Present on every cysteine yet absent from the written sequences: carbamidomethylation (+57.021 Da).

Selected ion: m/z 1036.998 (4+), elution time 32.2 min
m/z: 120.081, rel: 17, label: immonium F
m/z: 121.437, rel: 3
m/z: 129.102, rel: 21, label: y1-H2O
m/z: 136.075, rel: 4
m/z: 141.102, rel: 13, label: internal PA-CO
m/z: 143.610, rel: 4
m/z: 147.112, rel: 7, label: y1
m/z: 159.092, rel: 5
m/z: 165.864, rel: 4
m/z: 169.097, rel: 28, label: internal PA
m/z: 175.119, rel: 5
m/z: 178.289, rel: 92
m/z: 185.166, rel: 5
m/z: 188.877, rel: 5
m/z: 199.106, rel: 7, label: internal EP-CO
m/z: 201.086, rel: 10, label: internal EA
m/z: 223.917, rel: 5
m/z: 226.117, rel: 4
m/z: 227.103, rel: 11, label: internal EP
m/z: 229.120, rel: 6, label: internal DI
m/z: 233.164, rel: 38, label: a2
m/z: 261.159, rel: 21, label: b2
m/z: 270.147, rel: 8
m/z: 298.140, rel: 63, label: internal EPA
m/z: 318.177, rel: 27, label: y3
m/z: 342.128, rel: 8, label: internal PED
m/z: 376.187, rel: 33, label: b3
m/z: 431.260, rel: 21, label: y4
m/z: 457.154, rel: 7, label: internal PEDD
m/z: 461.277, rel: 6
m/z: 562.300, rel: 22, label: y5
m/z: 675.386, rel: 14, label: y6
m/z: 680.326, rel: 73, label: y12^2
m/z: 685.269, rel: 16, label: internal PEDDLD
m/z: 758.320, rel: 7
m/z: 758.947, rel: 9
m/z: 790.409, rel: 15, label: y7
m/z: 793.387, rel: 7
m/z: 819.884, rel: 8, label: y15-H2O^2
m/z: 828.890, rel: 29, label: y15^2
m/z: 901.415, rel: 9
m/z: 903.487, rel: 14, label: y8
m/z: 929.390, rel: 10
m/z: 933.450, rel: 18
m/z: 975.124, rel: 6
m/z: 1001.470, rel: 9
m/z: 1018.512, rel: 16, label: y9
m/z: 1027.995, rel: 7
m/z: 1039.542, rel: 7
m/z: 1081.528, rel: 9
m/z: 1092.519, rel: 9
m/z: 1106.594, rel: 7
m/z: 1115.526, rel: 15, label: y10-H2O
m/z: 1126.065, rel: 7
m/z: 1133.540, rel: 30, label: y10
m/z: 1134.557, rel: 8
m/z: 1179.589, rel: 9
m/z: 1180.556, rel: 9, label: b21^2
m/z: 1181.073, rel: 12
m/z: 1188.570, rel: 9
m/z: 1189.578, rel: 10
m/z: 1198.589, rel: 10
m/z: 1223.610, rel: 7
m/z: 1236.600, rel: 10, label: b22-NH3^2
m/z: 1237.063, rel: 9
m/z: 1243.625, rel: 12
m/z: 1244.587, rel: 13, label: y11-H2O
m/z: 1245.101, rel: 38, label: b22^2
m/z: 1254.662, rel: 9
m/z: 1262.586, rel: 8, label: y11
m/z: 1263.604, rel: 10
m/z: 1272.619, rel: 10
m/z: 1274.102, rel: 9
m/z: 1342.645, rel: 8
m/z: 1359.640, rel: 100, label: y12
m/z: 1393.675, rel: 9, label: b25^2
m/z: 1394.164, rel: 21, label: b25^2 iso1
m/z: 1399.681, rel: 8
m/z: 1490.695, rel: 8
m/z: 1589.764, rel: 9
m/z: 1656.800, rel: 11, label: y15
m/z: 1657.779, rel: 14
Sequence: IFDIDEAEEAIKDVKIESDAQEPAEPEDDLDIMLGNK
Certainty: 0.90
Modified residues: none
Molecular formula: C178H282N42O69S
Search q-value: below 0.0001
Source protein: Eukaryotic translation initiation factor 2 subunit 2 (Eif2s2, Q99L45)
Location: 88-124
Species: Mus musculus
Observed mass: 4143.963 Da
Stretches of unproven order: I1-F2, I4-Q21, P23-E25, G35-N36

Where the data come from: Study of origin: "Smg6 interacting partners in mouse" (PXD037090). Species sampled: Mus musculus. Sample details: material: chromatoid body from testis; genotype: control (Smg6 floxed, Ngn3-Cre negative); extract: DDX4 immunoprecipitation (chromatoid body isolation). Enzyme used for proteolysis: trypsin. The mass spectrometer used was LTQ Orbitrap Elite, with HCD as the fragmentation method.